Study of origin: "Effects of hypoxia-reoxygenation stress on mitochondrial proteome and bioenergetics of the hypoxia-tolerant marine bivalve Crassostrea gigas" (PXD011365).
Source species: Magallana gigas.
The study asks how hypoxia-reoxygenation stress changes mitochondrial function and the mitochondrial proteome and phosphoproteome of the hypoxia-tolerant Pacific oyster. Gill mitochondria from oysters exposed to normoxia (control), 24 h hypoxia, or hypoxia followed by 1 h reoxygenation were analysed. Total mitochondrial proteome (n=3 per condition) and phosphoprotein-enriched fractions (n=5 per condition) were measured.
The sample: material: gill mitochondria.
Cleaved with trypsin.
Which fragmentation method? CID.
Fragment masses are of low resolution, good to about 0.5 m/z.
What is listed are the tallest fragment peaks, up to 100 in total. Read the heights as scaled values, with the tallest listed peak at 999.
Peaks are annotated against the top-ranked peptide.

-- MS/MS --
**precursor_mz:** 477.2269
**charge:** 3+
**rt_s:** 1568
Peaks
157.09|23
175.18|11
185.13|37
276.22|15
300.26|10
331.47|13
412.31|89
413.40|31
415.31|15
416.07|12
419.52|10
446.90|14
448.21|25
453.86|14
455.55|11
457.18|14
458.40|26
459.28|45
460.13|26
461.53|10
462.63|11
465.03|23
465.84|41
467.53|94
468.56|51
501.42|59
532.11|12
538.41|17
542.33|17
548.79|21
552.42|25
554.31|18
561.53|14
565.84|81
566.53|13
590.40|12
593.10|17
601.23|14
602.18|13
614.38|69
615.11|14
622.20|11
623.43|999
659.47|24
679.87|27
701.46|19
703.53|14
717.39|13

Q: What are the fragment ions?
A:
185.13: b2+
412.31: b4-NH3+
413.40: b4-NH3+ 13C
465.84: y7++
501.42: y8++
565.84: y9++
614.38: y10-H2O++
623.43: y10++
679.87: y11++

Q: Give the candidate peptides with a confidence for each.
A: ALDEATKYSM(ox)ER
How sure: 99%